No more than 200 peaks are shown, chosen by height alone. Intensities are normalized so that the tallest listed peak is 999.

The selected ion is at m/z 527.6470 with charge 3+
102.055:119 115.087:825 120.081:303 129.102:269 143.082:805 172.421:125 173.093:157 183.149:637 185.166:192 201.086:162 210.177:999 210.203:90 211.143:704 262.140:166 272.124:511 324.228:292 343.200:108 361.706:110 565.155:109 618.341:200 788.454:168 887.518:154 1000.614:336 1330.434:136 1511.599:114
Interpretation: AAEVPIIVAVN[Deamidated]KIDK, probability 95%
Calculated mass: 1579.9185 Da
Error: +0.4 ppm
Intensity explained: 72%
Backbone bonds with an ion: 7 of 14
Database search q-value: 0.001
Protein: Translation initiation factor IF-2 (infB, P17889)
Taxon: Bacillus subtilis
Precursor neutral mass: 1579.919 Da
Residues whose order the peaks leave open: V4-I6, A9-V10, N11-I13, D14-K15
Peak labels: a2 at 115.087 | b2 at 143.082 | int(PI) at 211.143 | int(PI-CO) at 183.149 | b3 at 272.124 | y9 at 1000.614 | int(PII) at 324.228 | y1-H2O at 129.102 | y5 at 618.341 | y7 at 788.454 | y2 at 262.140 | int(AE) at 201.086 | int(AE-CO) at 173.093 | y8 at 887.518 | immonium E at 102.055 | int(VN[Deamidated]K) at 343.200

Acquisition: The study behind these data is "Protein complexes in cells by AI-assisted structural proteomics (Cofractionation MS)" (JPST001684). The sample was obtained from Bacillus subtilis subsp. subtilis str. 168. Sample details: strain: 168. The protease here was trypsin. Instrument for these spectra: Q Exactive.